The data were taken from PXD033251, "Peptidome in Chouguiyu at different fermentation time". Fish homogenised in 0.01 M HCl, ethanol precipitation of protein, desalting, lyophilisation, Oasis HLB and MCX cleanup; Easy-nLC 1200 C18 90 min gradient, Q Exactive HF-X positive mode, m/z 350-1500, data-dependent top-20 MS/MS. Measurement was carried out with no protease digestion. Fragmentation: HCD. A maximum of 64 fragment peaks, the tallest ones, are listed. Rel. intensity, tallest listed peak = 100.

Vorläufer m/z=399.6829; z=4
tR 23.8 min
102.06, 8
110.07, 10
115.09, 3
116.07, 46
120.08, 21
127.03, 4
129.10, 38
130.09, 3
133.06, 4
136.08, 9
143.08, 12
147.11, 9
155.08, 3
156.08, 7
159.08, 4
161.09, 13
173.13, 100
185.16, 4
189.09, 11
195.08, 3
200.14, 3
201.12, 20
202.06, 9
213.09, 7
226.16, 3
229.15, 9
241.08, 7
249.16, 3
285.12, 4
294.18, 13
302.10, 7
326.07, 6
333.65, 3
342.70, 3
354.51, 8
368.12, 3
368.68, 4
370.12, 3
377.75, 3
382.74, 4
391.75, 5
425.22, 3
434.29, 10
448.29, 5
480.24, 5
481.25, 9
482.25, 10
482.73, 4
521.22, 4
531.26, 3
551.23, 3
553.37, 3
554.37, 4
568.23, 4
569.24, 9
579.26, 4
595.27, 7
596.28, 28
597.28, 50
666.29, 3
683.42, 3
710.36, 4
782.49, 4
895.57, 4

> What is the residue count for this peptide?
Residue count: 13.

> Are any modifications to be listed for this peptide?
Negative.

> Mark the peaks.
156.08 -> y1+ +H, 521.22 -> y4+ +HNN, 368.68 -> y6++ +SK, 425.22 -> y7++ +L, 482.73 -> y8++ +D, 531.26 -> y9++ +P, 354.51 -> y9+++, 596.28 -> y10-NH3++, 241.08 -> b2-H2O+, 370.12 -> b3-H2O+, 102.06 -> a1+, 110.07 -> immonium H, 120.08 -> immonium F

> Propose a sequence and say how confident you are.
EEEFPDLSKHNNH - confident

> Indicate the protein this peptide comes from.
creatine kinase (C7ASM1), residues 17 to 29.